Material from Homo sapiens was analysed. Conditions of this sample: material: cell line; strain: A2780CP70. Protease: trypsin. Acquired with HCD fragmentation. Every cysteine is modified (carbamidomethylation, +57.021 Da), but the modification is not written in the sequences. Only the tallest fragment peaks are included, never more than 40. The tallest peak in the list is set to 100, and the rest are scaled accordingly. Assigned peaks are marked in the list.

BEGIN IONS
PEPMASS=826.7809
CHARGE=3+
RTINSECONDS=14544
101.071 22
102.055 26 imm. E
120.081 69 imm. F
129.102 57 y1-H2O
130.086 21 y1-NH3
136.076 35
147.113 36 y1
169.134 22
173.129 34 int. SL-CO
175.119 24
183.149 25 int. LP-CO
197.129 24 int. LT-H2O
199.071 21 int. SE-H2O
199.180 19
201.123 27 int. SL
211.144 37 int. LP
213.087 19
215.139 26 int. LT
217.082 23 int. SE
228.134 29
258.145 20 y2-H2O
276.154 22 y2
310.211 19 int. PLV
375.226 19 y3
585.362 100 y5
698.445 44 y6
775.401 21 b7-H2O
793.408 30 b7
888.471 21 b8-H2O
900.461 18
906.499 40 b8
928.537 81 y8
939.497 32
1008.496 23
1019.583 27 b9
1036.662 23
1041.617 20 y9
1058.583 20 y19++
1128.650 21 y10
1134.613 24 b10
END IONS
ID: KFSLTSELLDSESLTELPLVEK (99%)
Calculated monoisotopic mass: 2477.3153 Da; Precursor mass error: +2.3 ppm; Protein match: AP-4 complex subunit epsilon-1 (AP4E1, Q9UPM8); Organism: Homo sapiens; Measured neutral mass: 2477.321 Da; Residues the ladder does not order: K1-S3, L4-E7, S11-E12, T15-E16, P18-L19